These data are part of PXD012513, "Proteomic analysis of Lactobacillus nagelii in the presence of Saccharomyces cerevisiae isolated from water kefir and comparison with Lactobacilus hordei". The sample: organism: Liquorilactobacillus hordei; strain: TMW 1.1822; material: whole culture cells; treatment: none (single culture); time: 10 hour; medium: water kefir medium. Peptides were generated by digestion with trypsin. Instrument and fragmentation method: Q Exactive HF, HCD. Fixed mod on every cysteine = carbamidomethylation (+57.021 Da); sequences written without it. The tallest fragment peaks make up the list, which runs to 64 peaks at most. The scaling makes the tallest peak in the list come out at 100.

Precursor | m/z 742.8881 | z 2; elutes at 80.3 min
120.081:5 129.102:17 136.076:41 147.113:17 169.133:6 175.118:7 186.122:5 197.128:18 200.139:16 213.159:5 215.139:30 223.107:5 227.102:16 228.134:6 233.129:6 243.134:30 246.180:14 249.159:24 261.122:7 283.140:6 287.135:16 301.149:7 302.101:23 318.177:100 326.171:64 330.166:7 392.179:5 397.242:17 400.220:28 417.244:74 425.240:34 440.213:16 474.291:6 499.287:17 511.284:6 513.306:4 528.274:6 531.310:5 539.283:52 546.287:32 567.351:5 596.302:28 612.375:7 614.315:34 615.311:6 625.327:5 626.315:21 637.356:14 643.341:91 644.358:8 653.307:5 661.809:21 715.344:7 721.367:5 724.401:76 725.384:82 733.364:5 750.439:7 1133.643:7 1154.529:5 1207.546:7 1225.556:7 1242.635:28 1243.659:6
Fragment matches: 129.102 is y1-H2O, 136.076 is imm Y, 147.113 is y1, 215.139 is a2, 243.134 is b2, 246.180 is y2, 330.166 is b3, 474.291 is y4, 637.356 is y5, 750.439 is y6, 1242.635 is y10
Candidate sequences:
#1 IESYNQLYLDVK, probability 0.99
Molecular formula: C68H105N15O22
Share of listed intensity explained: 16%
Bonds covered: 7 of 11
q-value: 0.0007
Protein match: DJ-1/PfpI domain-containing protein (BSQ49_04060, A0A3S6QT29)
Species: Liquorilactobacillus hordei